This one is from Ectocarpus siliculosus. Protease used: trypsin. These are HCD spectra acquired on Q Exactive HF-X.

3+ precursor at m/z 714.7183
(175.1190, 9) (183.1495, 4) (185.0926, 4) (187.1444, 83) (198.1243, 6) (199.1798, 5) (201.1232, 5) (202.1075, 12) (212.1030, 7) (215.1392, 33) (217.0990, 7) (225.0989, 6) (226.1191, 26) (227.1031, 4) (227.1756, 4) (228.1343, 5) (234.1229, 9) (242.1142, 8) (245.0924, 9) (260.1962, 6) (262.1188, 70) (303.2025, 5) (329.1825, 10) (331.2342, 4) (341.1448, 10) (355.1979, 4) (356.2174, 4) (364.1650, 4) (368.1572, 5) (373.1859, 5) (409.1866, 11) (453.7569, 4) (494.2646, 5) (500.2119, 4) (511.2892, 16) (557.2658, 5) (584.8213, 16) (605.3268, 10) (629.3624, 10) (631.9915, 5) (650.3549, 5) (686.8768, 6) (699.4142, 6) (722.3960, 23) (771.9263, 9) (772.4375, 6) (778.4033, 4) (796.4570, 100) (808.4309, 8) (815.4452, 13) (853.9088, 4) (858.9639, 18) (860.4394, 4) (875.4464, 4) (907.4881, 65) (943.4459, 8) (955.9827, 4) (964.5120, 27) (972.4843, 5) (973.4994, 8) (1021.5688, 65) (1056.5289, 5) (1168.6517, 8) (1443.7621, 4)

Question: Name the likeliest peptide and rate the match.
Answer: TINPSSVADVEGVRDVATALK
Probability correct: 0.99
Close rivals: -

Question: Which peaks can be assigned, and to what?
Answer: 187.1444 (a2) | 215.1392 (b2) | 260.1962 (y2) | 329.1825 (b3) | 331.2342 (y3) | 605.3268 (y18³⁺) | 629.3624 (y12²⁺) | 686.8768 (y13²⁺) | 722.3960 (y14²⁺) | 771.9263 (y15²⁺) | 815.4452 (y16²⁺) | 858.9639 (y17²⁺) | 907.4881 (y18²⁺) | 964.5120 (y19²⁺)